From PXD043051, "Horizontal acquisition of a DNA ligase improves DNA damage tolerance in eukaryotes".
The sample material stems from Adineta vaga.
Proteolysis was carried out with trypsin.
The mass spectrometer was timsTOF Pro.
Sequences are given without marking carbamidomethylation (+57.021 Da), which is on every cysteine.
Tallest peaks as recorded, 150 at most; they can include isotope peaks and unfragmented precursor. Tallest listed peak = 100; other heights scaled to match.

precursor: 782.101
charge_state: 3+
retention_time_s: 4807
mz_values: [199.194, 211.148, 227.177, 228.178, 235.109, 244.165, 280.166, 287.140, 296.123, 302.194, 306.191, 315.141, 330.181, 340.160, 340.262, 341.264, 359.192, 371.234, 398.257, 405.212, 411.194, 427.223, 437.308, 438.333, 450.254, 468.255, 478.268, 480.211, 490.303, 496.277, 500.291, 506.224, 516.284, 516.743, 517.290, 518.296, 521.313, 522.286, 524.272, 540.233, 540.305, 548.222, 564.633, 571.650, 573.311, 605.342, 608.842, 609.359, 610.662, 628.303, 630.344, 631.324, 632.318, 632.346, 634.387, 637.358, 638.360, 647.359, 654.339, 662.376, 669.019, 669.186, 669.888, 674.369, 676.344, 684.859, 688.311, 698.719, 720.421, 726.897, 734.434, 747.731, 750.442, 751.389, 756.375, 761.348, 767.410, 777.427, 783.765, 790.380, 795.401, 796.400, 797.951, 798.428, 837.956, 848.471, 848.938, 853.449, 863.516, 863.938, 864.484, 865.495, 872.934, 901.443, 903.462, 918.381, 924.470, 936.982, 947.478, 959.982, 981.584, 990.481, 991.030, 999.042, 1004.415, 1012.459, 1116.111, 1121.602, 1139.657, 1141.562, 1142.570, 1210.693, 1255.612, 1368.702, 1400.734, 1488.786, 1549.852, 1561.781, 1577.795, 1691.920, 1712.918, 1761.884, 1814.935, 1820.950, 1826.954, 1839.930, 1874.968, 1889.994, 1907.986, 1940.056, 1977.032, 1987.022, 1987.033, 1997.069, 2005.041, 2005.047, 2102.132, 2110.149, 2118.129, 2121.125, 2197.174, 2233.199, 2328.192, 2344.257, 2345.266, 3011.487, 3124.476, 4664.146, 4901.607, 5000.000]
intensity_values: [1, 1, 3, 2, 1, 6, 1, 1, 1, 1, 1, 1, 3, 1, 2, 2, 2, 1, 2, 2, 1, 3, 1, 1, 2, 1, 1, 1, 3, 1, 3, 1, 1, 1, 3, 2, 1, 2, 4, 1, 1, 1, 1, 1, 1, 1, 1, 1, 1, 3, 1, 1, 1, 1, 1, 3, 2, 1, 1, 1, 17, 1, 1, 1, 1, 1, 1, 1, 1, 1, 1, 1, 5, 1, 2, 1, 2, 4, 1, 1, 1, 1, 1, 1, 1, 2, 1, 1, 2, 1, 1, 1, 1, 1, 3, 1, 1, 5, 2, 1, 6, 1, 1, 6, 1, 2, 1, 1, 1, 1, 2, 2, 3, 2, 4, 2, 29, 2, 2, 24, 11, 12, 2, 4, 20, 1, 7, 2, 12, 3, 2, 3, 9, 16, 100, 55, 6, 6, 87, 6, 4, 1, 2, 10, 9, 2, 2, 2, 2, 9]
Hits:
  LILPSEPIIINHTLCLGTDPK, 99%
Mods: only the fixed ones
Formula: C106H178N26O31S
Matched intensity: 46%
Bond coverage: 16 of 20
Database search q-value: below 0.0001
Residues whose order the peaks leave open: H12-T13, L16-T18, P20-K21
Explained peaks:
244.165	y2+ +PK
359.192	y3+ +D
630.344	y6+ +LGT
790.380	y7+ +C
903.462	y8+ +L
1141.562	y10+ +HT
1255.612	y11+ +N
628.303	y11++
1368.702	y12+ +I
684.859	y12++
797.951	y14++ +II
1691.920	y15+ +P
1820.950	y16+ +E
1907.986	y17+ +S
2005.041	y18+ +P
669.019	y18+++
2118.129	y19+ +L
1116.111	y20++ +I
227.177	b2+ +LI
340.262	b3+ +L
437.308	b4+ +P
750.442	b7+ +SEP
863.516	b8+ +I
676.344	y12-NH3++
837.956	y15-NH3++
1889.994	y17-H2O+
1987.033	y18-H2O+
662.376	b12-NH3++
427.223	int. LPSE
524.272	int. PSEPI
637.358	int. PSEPII
638.360	int. PSEPII 13C